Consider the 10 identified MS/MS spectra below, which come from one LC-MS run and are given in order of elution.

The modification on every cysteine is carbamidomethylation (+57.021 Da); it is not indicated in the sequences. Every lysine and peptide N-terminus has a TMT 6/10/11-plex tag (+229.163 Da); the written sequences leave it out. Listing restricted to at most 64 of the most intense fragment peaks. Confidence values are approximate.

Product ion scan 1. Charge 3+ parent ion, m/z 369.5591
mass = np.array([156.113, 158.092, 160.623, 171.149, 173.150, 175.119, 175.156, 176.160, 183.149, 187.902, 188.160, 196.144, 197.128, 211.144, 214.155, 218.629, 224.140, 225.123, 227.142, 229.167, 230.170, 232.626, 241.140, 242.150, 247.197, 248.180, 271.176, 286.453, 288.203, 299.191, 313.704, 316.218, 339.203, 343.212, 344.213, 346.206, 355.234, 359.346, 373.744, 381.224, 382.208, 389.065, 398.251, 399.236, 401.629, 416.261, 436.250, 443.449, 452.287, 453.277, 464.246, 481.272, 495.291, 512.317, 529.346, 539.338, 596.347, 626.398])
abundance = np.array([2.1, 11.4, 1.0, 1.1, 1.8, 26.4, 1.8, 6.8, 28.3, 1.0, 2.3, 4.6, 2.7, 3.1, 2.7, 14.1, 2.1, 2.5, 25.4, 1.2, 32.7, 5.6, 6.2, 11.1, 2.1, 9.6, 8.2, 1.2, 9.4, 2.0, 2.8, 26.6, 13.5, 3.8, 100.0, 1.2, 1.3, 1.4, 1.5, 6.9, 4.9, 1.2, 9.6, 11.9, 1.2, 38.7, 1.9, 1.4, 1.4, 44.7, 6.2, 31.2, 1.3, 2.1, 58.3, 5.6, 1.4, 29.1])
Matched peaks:
| m/z | ion |
|---|---|
| 175.119 | y1 |
| 288.203 | y2 |
| 416.261 | y3 |
| 529.346 | y4 |
| 626.398 | y5 |
| 313.704 | y5^2 |
| 344.213 | b1 |
| 481.272 | b2 |
| 241.140 | b2^2 |
| 346.206 | b4^2 |
| 158.092 | y1-NH3 |
| 271.176 | y2-NH3 |
| 398.251 | y3-H2O |
| 399.236 | y3-NH3 |
| 512.317 | y4-NH3 |
| 464.246 | b2-NH3 |
| 232.626 | b2-NH3^2 |
| 316.218 | a1 |
| 453.277 | a2 |
| 183.149 | int(PL-CO) |
| 211.144 | int(PL) |
| 214.155 | int(LQ-CO) |
| 242.150 | int(LQ) |
| 339.203 | int(PLQ) |
| 355.234 | int(LQI) |
| 452.287 | int(PLQI) |
| 230.170 | tag ion |
What it could be:
1. NHPLQIR 0.99
Theoretical neutral mass: 1105.6559 Da
Bonds covered: 6 of 6
Source protein: GDP-Man:Man(3)GlcNAc(2)-PP-Dol alpha-1,2-mannosyltransferase (ALG11, Q2TAA5)
Neutral mass: 1105.655 Da

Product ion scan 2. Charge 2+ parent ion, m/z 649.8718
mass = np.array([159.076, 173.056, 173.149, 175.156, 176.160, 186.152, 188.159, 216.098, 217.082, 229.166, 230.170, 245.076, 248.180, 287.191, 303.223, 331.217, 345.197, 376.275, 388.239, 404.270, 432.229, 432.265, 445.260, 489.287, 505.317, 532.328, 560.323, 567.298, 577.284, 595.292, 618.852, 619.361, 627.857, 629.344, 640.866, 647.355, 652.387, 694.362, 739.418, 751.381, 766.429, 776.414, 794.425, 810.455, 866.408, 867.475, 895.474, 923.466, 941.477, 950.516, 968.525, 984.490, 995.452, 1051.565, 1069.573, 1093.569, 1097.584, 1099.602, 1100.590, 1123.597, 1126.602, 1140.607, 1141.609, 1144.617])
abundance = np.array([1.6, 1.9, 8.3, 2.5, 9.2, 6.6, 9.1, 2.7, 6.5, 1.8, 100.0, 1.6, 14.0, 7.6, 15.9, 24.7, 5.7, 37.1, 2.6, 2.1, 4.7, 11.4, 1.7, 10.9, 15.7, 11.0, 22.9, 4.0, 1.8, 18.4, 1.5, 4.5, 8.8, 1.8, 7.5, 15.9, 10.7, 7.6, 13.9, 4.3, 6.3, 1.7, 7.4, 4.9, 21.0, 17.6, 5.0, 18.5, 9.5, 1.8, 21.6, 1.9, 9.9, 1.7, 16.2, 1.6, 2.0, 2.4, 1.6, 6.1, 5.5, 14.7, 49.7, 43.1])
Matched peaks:
| m/z | ion |
|---|---|
| 376.275 | y1 |
| 505.317 | y2 |
| 652.387 | y3 |
| 739.418 | y4 |
| 810.455 | y5 |
| 867.475 | y6 |
| 968.525 | y7 |
| 331.217 | b1 |
| 432.265 | b2 |
| 489.287 | b3 |
| 560.323 | b4 |
| 647.355 | b5 |
| 794.425 | b6 |
| 923.466 | b7 |
| 950.516 | y7-H2O |
| 629.344 | b5-H2O |
| 776.414 | b6-H2O |
| 303.223 | a1 |
| 404.270 | a2 |
| 532.328 | a4 |
| 619.361 | a5 |
| 766.429 | a6 |
| 895.474 | a7 |
| 640.866 | precursor-H2O^2 |
| 216.098 | int(GAS) |
| 230.170 | tag ion |
What it could be:
1. TTGASFEK 0.99
Theoretical neutral mass: 1297.7284 Da
Bonds covered: 7 of 7
Source protein: Secretory carrier-associated membrane protein 1 (SCAMP1, O15126)
Neutral mass: 1297.729 Da

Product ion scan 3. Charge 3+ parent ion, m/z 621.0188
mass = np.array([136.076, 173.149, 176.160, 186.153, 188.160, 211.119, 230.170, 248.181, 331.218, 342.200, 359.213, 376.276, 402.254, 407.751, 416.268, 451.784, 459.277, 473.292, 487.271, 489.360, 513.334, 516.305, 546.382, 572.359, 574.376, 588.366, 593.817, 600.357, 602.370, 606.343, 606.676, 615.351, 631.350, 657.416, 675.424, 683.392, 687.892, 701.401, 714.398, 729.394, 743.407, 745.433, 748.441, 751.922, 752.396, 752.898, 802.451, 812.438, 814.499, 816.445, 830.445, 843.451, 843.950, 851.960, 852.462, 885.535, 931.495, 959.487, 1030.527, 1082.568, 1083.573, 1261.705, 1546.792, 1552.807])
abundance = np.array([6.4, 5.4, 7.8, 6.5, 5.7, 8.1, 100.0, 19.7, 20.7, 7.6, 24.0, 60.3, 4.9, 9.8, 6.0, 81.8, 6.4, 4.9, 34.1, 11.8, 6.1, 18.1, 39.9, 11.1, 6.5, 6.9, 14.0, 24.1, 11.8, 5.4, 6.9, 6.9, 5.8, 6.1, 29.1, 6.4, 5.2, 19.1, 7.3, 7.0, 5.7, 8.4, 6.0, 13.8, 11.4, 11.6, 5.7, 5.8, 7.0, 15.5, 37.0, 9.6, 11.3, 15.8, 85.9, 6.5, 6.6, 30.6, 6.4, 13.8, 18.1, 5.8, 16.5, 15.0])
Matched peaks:
| m/z | ion |
|---|---|
| 376.276 | y1 |
| 489.360 | y2 |
| 546.382 | y3 |
| 675.424 | y4 |
| 416.268 | y5^2 |
| 451.784 | y6^2 |
| 516.305 | y7^2 |
| 1261.705 | y9 |
| 631.350 | y9^2 |
| 687.892 | y10^2 |
| 751.922 | y11^2 |
| 359.213 | b1 |
| 487.271 | b2 |
| 600.357 | b3 |
| 701.401 | b4 |
| 830.445 | b5 |
| 959.487 | b6 |
| 1030.527 | b7 |
| 593.817 | b8^2 |
| 657.416 | y4-H2O |
| 814.499 | y5-NH3 |
| 407.751 | y5-NH3^2 |
| 885.535 | y6-NH3 |
| 743.407 | y11-NH3^2 |
| 683.392 | b4-H2O |
| 812.438 | b5-H2O |
| 331.218 | a1 |
| 459.277 | a2 |
| 572.359 | a3 |
| 802.451 | a5 |
| 931.495 | a6 |
| 230.170 | tag ion |
What it could be:
1. EQLTEEAREGIK 0.99
Theoretical neutral mass: 1860.0358 Da
Bonds covered: 11 of 11
Source protein: DnaJ homolog subfamily B member 11 (DNAJB11, Q9UBS4)
Neutral mass: 1860.035 Da

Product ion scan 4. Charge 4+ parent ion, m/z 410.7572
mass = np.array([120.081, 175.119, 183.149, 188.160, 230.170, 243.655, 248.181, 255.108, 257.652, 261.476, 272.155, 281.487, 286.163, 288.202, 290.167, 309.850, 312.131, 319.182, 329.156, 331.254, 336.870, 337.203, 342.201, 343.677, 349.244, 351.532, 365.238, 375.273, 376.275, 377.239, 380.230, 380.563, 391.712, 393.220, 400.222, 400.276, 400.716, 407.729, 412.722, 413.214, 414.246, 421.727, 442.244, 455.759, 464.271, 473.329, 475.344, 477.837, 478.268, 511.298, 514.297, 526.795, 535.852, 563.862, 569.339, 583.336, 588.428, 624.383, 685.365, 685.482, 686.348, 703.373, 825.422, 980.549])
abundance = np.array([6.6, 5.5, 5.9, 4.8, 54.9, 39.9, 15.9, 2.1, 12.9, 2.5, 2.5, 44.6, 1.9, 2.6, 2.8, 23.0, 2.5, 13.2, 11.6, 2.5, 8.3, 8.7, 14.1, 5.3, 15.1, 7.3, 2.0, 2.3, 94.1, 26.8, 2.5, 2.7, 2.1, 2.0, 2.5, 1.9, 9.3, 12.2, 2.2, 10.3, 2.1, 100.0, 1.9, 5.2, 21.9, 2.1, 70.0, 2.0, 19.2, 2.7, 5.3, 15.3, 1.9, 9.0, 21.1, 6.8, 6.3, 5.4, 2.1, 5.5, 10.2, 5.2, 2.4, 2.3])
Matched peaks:
| m/z | ion |
|---|---|
| 376.275 | y1 |
| 475.344 | y2 |
| 588.428 | y3 |
| 685.482 | y4 |
| 477.837 | y6^2 |
| 563.862 | y8^2 |
| 377.239 | b1 |
| 514.297 | b2 |
| 257.652 | b2^2 |
| 286.163 | b3^2 |
| 686.348 | b4 |
| 343.677 | b4^2 |
| 421.727 | b5^2 |
| 281.487 | b5^3 |
| 478.268 | b6^2 |
| 319.182 | b6^3 |
| 526.795 | b7^2 |
| 351.532 | b7^3 |
| 583.336 | b8^2 |
| 825.422 | b5-NH3 |
| 412.722 | b5-H2O^2 |
| 413.214 | b5-NH3^2 |
| 349.244 | a1 |
| 329.156 | int(GDR) |
| 442.244 | int(GDRI) |
| 120.081 | imm F |
| 230.170 | tag ion |
What it could be:
1. FHGDRIPIVK 0.99
Theoretical neutral mass: 1638.9975 Da
Bonds covered: 9 of 9
Source protein: Beta-1,3-glucosyltransferase (B3GLCT, Q6Y288)
Neutral mass: 1639.000 Da

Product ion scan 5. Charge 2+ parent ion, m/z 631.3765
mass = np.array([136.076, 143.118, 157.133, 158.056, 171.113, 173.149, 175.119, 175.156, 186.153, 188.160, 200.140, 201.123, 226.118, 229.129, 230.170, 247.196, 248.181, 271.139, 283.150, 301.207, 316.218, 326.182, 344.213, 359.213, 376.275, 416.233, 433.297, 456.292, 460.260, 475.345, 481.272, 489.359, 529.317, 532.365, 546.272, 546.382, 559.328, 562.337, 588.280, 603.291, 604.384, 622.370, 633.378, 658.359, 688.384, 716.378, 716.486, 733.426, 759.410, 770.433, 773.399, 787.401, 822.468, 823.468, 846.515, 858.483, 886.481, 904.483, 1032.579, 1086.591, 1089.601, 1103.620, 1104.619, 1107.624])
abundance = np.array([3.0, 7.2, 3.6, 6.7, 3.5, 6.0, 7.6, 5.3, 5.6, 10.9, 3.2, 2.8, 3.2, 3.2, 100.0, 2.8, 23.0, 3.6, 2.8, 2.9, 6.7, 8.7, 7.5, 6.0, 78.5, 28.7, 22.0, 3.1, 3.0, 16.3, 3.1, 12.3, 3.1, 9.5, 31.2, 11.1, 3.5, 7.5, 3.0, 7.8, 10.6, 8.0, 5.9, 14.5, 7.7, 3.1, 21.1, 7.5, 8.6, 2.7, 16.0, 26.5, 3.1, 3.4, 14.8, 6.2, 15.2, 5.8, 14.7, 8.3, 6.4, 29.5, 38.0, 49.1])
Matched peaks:
| m/z | ion |
|---|---|
| 376.275 | y1 |
| 489.359 | y2 |
| 546.382 | y3 |
| 716.486 | y5 |
| 344.213 | b1 |
| 546.272 | b3 |
| 603.291 | b4 |
| 716.378 | b5 |
| 773.399 | b6 |
| 886.481 | b7 |
| 316.218 | a1 |
| 688.384 | a5 |
| 858.483 | a7 |
| 622.370 | precursor-H2O^2 |
| 230.170 | tag ion |
What it could be:
1. NSDGLGIK 0.99
Theoretical neutral mass: 1260.7443 Da
Bonds covered: 6 of 7
Source protein: Lysine-specific demethylase 2A (KDM2A, Q9Y2K7)
Neutral mass: 1260.738 Da

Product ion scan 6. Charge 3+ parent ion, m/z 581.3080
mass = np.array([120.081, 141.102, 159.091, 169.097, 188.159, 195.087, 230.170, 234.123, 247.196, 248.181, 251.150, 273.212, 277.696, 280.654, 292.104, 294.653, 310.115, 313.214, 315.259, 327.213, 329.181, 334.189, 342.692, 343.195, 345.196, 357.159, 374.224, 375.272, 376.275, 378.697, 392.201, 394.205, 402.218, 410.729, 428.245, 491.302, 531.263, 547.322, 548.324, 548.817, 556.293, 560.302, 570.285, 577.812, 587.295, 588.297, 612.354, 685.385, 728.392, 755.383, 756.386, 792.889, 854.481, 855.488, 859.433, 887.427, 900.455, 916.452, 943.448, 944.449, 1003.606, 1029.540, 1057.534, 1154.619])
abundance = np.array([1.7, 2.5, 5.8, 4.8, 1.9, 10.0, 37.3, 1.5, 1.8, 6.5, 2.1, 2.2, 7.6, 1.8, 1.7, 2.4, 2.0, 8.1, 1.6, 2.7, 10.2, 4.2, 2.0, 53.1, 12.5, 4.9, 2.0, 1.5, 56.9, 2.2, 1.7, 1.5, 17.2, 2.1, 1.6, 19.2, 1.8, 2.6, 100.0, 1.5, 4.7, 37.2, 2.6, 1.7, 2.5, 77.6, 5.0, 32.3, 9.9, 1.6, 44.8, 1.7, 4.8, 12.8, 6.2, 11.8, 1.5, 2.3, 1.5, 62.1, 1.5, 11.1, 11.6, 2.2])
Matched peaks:
| m/z | ion |
|---|---|
| 376.275 | y1 |
| 491.302 | y2 |
| 548.324 | y3 |
| 685.385 | y4 |
| 343.195 | y4^2 |
| 855.488 | y6 |
| 428.245 | y6^2 |
| 1154.619 | y9 |
| 577.812 | y9^2 |
| 345.196 | b1 |
| 402.218 | b2 |
| 588.297 | b3 |
| 756.386 | b5 |
| 887.427 | b6 |
| 944.449 | b7 |
| 1057.534 | b8 |
| 334.189 | y4-H2O^2 |
| 570.285 | b3-H2O |
| 374.224 | a2 |
| 560.302 | a3 |
| 728.392 | a5 |
| 859.433 | a6 |
| 916.452 | a7 |
| 1029.540 | a8 |
| 141.102 | int(PA-CO) |
| 169.097 | int(PA) |
| 195.087 | int(HG) |
| 251.150 | int(IH) |
| 310.115 | int(HGD) |
| 357.159 | int(PAMG) |
| 159.091 | imm W |
| 230.170 | tag ion |
What it could be:
1. DGWPAMGIHGDK 0.99
Theoretical neutral mass: 1740.9023 Da
Bonds covered: 10 of 11
Source protein: Probable ATP-dependent RNA helicase DDX5 (DDX5, P17844)
Neutral mass: 1740.902 Da

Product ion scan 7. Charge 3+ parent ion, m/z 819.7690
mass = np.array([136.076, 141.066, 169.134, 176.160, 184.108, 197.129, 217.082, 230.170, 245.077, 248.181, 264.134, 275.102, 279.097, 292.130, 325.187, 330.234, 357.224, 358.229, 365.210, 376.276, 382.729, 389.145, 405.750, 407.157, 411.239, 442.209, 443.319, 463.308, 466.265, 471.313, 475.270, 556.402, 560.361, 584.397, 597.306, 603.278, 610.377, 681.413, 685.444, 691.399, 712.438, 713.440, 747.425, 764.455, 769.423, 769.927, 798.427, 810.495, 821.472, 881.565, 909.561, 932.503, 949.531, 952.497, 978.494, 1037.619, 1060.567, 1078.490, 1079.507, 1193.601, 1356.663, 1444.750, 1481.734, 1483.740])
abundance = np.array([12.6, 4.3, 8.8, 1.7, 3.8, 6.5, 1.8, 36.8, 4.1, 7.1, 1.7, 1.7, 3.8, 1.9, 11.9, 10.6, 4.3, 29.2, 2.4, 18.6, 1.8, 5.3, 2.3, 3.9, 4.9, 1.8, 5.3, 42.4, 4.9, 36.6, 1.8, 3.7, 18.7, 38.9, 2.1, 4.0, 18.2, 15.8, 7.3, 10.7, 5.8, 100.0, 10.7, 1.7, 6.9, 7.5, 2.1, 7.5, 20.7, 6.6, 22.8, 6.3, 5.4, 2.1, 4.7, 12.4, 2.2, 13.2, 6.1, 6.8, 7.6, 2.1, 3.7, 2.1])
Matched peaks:
| m/z | ion |
|---|---|
| 376.276 | y1 |
| 463.308 | y2 |
| 610.377 | y3 |
| 681.413 | y4 |
| 358.229 | b1 |
| 471.313 | b2 |
| 584.397 | b3 |
| 713.440 | b4 |
| 810.495 | b5 |
| 909.561 | b6 |
| 1037.619 | b7 |
| 1444.750 | b10 |
| 764.455 | y5-CH4SO |
| 821.472 | y6-CH4SO |
| 949.531 | y7-CH4SO |
| 1193.601 | y9-CH4SO |
| 1356.663 | y10-CH4SO |
| 330.234 | a1 |
| 443.319 | a2 |
| 556.402 | a3 |
| 685.444 | a4 |
| 881.565 | a6 |
| 798.427 | precursor-CH4SO^3 |
| 169.134 | int(PV-CO) |
| 197.129 | int(PV) |
| 217.082 | int(DE-CO) |
| 245.077 | int(DE) |
| 264.134 | int(QY-CO) |
| 279.097 | int(YD) |
| 292.130 | int(QY) |
| 325.187 | int(PVQ) |
| 407.157 | int(QYD) |
| 603.278 | int(PVQYD) |
| 136.076 | imm Y |
| 230.170 | tag ion |
What it could be:
1. QLIEPVQYDEQGM(ox)AFSK 0.90
Theoretical neutral mass: 2456.2663 Da
Bonds covered: 12 of 16
Source protein: Small ribosomal subunit protein uS9m (MRPS9, P82933)
Neutral mass: 2456.285 Da

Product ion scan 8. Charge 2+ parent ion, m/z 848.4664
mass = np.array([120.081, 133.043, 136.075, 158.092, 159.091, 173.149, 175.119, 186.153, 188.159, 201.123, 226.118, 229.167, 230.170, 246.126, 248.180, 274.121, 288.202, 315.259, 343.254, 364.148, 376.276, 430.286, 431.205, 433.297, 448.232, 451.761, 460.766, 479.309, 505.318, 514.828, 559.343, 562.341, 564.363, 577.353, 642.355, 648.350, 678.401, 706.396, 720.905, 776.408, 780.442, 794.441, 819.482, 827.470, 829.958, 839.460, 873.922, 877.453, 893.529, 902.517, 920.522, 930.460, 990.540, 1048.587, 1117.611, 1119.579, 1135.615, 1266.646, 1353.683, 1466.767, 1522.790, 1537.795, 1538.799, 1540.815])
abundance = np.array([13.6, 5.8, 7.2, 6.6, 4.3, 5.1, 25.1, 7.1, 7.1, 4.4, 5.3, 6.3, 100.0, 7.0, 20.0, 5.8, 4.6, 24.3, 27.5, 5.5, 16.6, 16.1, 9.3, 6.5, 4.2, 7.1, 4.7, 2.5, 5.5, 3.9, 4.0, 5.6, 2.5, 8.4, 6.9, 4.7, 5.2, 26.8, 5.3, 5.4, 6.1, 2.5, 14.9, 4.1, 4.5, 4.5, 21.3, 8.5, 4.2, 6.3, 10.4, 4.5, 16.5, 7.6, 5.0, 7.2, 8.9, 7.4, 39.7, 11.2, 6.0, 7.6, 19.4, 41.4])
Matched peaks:
| m/z | ion |
|---|---|
| 175.119 | y1 |
| 288.202 | y2 |
| 448.232 | y3 |
| 648.350 | y5 |
| 776.408 | y6 |
| 877.453 | y7 |
| 990.540 | y8 |
| 1119.579 | y9 |
| 1266.646 | y10 |
| 1353.683 | y11 |
| 343.254 | b1 |
| 430.286 | b2 |
| 577.353 | b3 |
| 706.396 | b4 |
| 819.482 | b5 |
| 920.522 | b6 |
| 1048.587 | b7 |
| 1135.615 | b8 |
| 158.092 | y1-NH3 |
| 431.205 | y3-NH3 |
| 559.343 | b3-H2O |
| 902.517 | b6-H2O |
| 1117.611 | b8-H2O |
| 315.259 | a1 |
| 678.401 | a4 |
| 839.460 | precursor-H2O^2 |
| 201.123 | int(SI) |
| 246.126 | int(IC-CO) |
| 274.121 | int(IC) |
| 364.148 | int(SFE) |
| 120.081 | imm F |
| 133.043 | imm C(cam) |
| 230.170 | tag ion |
What it could be:
1. ISFELTQSICLR 0.99
Theoretical neutral mass: 1694.9228 Da
Bonds covered: 11 of 11
Source protein: Collagen alpha-1(XII) chain (COL12A1, Q99715)
Neutral mass: 1694.918 Da

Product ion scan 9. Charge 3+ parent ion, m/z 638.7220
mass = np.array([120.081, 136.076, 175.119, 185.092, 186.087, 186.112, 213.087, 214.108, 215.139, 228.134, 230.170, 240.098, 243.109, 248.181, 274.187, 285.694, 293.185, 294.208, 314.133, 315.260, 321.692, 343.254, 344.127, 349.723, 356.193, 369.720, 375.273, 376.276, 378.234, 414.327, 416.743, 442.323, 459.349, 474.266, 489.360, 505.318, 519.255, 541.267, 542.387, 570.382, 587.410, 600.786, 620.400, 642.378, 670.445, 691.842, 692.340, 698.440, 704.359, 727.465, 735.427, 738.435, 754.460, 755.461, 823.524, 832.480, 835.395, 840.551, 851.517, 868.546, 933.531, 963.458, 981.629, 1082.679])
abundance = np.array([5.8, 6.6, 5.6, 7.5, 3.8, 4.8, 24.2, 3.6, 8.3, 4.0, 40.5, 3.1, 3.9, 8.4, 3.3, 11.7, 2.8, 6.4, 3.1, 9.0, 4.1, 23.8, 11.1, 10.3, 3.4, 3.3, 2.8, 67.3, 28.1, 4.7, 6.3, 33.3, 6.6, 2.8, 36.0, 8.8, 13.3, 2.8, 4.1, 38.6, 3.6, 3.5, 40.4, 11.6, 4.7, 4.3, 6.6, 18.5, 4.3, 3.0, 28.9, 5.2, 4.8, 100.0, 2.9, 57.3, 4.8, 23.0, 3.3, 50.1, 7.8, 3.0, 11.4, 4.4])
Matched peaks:
| m/z | ion |
|---|---|
| 376.276 | y1 |
| 489.360 | y2 |
| 620.400 | y3 |
| 735.427 | y4 |
| 832.480 | y5 |
| 416.743 | y5^2 |
| 933.531 | y6 |
| 343.254 | b1 |
| 442.323 | b2 |
| 570.382 | b3 |
| 698.440 | b4 |
| 755.461 | b5 |
| 868.546 | b6 |
| 981.629 | b7 |
| 1082.679 | b8 |
| 738.435 | b5-NH3 |
| 851.517 | b6-NH3 |
| 315.260 | a1 |
| 414.327 | a2 |
| 542.387 | a3 |
| 670.445 | a4 |
| 727.465 | a5 |
| 840.551 | a6 |
| 185.092 | int(PD-CO) |
| 186.087 | int(QG) |
| 213.087 | int(PD) |
| 215.139 | int(LT) |
| 228.134 | int(VQ) |
| 314.133 | int(TPD) |
| 344.127 | int(PDM) |
| 356.193 | int(VQQ) |
| 230.170 | tag ion |
What it could be:
1. LVQQGLLTPDMLK 0.99
Theoretical neutral mass: 1913.1426 Da
Bonds covered: 12 of 12
Source protein: ATP-dependent RNA helicase SUPV3L1, mitochondrial (SUPV3L1, Q8IYB8)
Neutral mass: 1913.144 Da

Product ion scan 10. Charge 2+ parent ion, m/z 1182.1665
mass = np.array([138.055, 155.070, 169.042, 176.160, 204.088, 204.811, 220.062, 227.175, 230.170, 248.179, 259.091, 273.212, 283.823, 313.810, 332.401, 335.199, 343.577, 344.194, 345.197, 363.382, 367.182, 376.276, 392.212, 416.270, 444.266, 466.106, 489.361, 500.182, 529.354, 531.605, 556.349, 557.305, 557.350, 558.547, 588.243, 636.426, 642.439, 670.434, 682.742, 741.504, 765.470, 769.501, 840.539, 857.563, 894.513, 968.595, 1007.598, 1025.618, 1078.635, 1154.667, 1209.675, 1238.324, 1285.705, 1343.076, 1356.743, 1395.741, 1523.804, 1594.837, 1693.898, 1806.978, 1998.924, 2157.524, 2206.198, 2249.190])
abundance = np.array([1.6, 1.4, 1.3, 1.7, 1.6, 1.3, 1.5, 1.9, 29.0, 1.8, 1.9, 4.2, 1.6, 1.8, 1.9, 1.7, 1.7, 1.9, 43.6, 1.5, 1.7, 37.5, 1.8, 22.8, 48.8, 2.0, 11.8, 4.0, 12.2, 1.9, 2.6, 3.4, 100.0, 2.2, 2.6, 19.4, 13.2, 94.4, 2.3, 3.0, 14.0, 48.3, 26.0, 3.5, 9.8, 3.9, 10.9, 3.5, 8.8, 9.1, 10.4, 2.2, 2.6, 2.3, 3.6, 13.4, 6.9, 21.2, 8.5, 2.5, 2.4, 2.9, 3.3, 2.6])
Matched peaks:
| m/z | ion |
|---|---|
| 376.276 | y1 |
| 489.361 | y2 |
| 636.426 | y3 |
| 765.470 | y4 |
| 894.513 | y5 |
| 1007.598 | y6 |
| 1078.635 | y7 |
| 1209.675 | y8 |
| 1395.741 | y10 |
| 1523.804 | y11 |
| 1594.837 | y12 |
| 1693.898 | y13 |
| 1806.978 | y14 |
| 345.197 | b1 |
| 444.266 | b2 |
| 557.350 | b3 |
| 670.434 | b4 |
| 769.501 | b5 |
| 840.539 | b6 |
| 968.595 | b7 |
| 1025.618 | b8 |
| 1154.667 | b9 |
| 1285.705 | b10 |
| 1356.743 | b11 |
| 416.270 | a2 |
| 529.354 | a3 |
| 642.439 | a4 |
| 741.504 | a5 |
| 227.175 | int(LL) |
| 259.091 | int(EE) |
| 230.170 | tag ion |
What it could be:
1. DVLLVAQGEMALEEFLK 0.99
Theoretical neutral mass: 2362.3224 Da
Bonds covered: 16 of 16
Source protein: Cytoplasmic dynein 1 heavy chain 1 (DYNC1H1, Q14204)
Neutral mass: 2362.318 Da

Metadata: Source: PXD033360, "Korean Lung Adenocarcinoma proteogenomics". The analysed material came from Homo sapiens. Recorded for this sample: material: lung tissue; clinical group: never-smoker lung adenocarcinoma without EGFR or ALK alteration; extract: tryptic peptides, high-pH reversed-phase fraction, global proteome; fraction: 19. The protease here was trypsin. Spectra from Q Exactive, fragmentation method HCD.